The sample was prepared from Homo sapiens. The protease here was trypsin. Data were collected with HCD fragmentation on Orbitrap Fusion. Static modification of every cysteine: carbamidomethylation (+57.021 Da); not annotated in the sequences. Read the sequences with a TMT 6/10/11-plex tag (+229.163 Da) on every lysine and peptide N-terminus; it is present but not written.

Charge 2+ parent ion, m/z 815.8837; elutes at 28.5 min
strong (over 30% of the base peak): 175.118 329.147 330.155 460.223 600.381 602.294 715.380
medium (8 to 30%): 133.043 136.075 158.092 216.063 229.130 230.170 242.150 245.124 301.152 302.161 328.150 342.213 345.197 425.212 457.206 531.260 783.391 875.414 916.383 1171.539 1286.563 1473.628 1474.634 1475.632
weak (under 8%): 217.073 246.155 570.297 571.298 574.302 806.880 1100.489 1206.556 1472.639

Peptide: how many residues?
The peptide is 12 residues long.

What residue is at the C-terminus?
R = arginine.

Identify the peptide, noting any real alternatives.
1) DDAAICTTEYSR, probability 99%

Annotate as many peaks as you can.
{"133.043": "Imm-C(cam)", "136.075": "Imm-Y", "158.092": "y1-NH3", "175.118": "y1", "230.170": "intact tag", "245.124": "y2-NH3", "345.197": "b1", "425.212": "y3", "460.223": "b2", "531.260": "b3", "574.302": "a4", "602.294": "b4", "715.380": "b5", "806.880": "precursor-H2O^2", "875.414": "b6", "916.383": "y7", "1100.489": "y9", "1171.539": "y10", "1206.556": "b9", "1286.563": "y11"}

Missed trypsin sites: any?
No missed sites.

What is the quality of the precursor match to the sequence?
Error in ppm: +1.3 (calculated m/z 815.8826).

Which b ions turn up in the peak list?
b1, b2, b3, b4, b5, b6 and b9.